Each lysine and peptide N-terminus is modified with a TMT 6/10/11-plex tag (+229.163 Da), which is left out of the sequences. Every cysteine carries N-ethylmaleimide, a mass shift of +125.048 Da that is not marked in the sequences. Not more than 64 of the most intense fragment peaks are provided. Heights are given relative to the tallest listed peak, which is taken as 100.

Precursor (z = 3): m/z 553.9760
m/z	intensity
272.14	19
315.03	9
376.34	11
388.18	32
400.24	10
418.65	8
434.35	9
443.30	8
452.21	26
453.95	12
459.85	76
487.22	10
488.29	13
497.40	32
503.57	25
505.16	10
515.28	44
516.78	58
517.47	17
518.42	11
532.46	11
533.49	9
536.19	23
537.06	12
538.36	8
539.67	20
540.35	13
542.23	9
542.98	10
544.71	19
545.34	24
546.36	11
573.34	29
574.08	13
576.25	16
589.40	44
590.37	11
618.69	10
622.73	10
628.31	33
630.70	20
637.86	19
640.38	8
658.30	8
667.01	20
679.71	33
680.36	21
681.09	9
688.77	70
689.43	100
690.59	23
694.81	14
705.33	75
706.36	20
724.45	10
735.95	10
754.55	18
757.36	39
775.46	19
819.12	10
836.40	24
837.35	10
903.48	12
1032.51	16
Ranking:
1. VLFWQELDQPR [very high]
Modified residues: only the fixed ones
Theoretical neutral mass: 1658.8983 Da
Share of listed intensity explained: 32%
Backbone bonds with an ion: 7 of 10
Source protein: Low-density lipoprotein receptor-related protein 6 (Lrp6, O88572)
Residues: 131-141
Taxon: Mus musculus
Residues whose order the peaks leave open: V1-F3, P10-R11
Fragment ions: {"272.14": "y2", "388.18": "b4(2+)", "400.24": "y3", "443.30": "y7(2+) or b5-H2O(2+)", "452.21": "b5(2+)", "515.28": "y4", "516.78": "b6(2+)", "536.19": "y8(2+)", "573.34": "b7(2+)", "589.40": "b3", "590.37": "b3+i", "628.31": "y5", "694.81": "b9(2+)", "757.36": "y6", "775.46": "b4", "903.48": "b5", "1032.51": "b6"}

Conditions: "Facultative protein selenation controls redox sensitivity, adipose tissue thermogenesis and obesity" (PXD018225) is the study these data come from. Biological source: Mus musculus. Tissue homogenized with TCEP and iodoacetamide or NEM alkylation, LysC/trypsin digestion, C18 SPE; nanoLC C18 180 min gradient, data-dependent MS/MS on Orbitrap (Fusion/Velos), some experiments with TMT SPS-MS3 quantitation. Protease used: trypsin. For these measurements the instrument was LTQ Orbitrap Velos and fragmentation was done by CID. Fragment m/z values are accurate only to about 0.5.